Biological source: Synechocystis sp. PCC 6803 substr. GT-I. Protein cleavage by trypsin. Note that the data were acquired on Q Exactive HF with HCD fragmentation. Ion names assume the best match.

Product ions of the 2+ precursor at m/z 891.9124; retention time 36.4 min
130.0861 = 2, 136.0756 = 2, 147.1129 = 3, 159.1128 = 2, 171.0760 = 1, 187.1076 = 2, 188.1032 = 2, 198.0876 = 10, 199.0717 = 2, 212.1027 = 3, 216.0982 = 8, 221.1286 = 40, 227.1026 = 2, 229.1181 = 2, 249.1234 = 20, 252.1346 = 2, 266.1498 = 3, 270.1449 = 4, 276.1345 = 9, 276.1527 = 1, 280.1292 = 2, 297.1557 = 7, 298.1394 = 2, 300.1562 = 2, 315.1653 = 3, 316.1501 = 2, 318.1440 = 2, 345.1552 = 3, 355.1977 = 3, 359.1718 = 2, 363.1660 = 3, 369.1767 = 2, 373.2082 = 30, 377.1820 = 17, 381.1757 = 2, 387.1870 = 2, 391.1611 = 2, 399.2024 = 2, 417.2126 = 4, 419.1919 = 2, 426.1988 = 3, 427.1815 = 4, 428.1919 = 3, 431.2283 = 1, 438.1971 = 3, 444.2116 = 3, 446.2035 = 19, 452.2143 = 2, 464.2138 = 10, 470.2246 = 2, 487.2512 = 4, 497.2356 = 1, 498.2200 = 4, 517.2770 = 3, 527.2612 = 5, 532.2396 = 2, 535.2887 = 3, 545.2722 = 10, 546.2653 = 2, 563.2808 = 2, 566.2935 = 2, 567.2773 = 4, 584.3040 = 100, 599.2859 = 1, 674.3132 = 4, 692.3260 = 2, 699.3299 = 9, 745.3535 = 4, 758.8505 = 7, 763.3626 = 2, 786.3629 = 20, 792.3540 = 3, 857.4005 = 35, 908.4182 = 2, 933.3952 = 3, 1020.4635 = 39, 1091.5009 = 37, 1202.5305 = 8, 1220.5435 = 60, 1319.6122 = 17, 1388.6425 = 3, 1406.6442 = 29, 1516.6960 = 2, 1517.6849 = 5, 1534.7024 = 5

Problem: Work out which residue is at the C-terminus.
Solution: K, that is, lysine.

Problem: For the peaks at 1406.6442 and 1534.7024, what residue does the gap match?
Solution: With a residue mass of 128.0586, glutamine (Q) matches the gap of 128.0582.

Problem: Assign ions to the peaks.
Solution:
  147.1129 y1
  276.1527 y2
  373.2082 y3
  487.2512 y4
  584.3040 y5
  699.3299 y6
  786.3629 y7
  857.4005 y8
  1020.4635 y9
  1091.5009 y10
  1220.5435 y11
  1319.6122 y12
  1406.6442 y13
  1534.7024 y14
  249.1234 b2
  377.1820 b3
  464.2138 b4
  563.2808 b5
  692.3260 b6
  763.3626 b7
  130.0861 y1-17
  355.1977 y3-18
  470.2246 y4-17
  566.2935 y5-18
  567.2773 y5-17
  1202.5305 y11-18
  1388.6425 y13-18
  1516.6960 y14-18
  1517.6849 y14-17
  758.8505 y14-18^2
  359.1718 b3-18
  446.2035 b4-18
  545.2722 b5-18
  674.3132 b6-18
  745.3535 b7-18
  908.4182 b8-18
  221.1286 a2
  535.2887 a5
  159.1128 SV-28 internal
  187.1076 SV internal
  188.1032 QS-28 internal
  198.0876 QS-18 internal
  212.1027 PN internal
  216.0982 QS internal
  227.1026 PE internal
  229.1181 VE internal
  276.1345 FQ internal
  297.1557 QSV-18 internal
  298.1394 SVE-18 internal
  300.1562 VEA internal
  315.1653 QSV internal
  316.1501 SVE internal
  345.1552 FQS-18 internal
  363.1660 FQS internal
  387.1870 SVEA internal
  438.1971 PNPE internal
  444.2116 QSVE internal
  136.0756 imm. Y

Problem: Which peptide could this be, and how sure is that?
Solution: TFQSVEAYASDPNPEK
ID confidence: almost certain